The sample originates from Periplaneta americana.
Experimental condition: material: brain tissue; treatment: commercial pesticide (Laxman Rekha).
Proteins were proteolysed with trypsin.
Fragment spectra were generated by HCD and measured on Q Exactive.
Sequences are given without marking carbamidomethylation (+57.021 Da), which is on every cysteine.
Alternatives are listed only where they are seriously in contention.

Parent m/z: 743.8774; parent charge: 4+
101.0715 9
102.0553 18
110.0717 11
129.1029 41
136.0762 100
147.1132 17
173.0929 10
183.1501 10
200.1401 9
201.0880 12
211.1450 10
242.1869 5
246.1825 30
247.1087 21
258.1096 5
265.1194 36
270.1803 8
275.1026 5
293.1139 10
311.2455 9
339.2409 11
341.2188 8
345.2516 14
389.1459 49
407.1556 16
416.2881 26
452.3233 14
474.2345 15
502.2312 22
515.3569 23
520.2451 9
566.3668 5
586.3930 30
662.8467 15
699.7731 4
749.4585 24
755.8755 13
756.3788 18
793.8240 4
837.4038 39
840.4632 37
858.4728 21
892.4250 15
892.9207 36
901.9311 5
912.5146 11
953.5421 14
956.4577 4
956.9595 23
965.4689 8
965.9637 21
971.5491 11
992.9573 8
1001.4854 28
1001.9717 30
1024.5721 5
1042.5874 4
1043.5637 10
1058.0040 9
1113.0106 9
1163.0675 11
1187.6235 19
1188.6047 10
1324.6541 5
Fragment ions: 147.1132 -> y1; 246.1825 -> y2; 345.2516 -> y3; 416.2881 -> y4; 515.3569 -> y5; 586.3930 -> y6; 749.4585 -> y7; 912.5146 -> y8; 1043.5637 -> y9; 1187.6235 -> y11; 1324.6541 -> y12; 662.8467 -> y12^2; 755.8755 -> y14^2; 837.4038 -> y15^2; 965.9637 -> y17^2; 1001.4854 -> y18^2; 1058.0040 -> y19^2; 1163.0675 -> y21^2; 293.1139 -> b2; 407.1556 -> b3; 520.2451 -> b4; 858.4728 -> b7; 971.5491 -> b8; 1042.5874 -> b9; 965.4689 -> b17^2; 129.1029 -> y1-H2O; 892.4250 -> y16-H2O^2; 892.9207 -> y16-NH3^2; 992.9573 -> y18-NH3^2; 275.1026 -> b2-H2O; 389.1459 -> b3-H2O; 502.2312 -> b4-H2O; 840.4632 -> b7-H2O; 953.5421 -> b8-H2O; 1024.5721 -> b9-H2O; 956.4577 -> b17-H2O^2; 956.9595 -> b17-NH3^2; 102.0553 -> a1; 265.1194 -> a2; 173.0929 -> int(AE-CO); 183.1501 -> int(PI-CO); 201.0880 -> int(AE); 211.1450 -> int(PI); 242.1869 -> int(LK); 258.1096 -> int(EQ); 270.1803 -> int(VAV); 339.2409 -> int(LKP); 341.2188 -> int(AVAV); 452.3233 -> int(LKPI); 101.0715 -> Q immonium; 110.0717 -> H immonium; 136.0762 -> Y immonium; 756.3788 -> y14^2 isotope
Candidate sequences:
#1 EYNLKPIIAEQYGEHGSMYYAVAVVK	very high
Modifications: none
Molecular formula: C137H206N32O40S
Calculated mass: 2971.4790 Da
Precursor error: +0.5 ppm
Bonds covered: 20 of 25
Precursor neutral mass: 2971.480 Da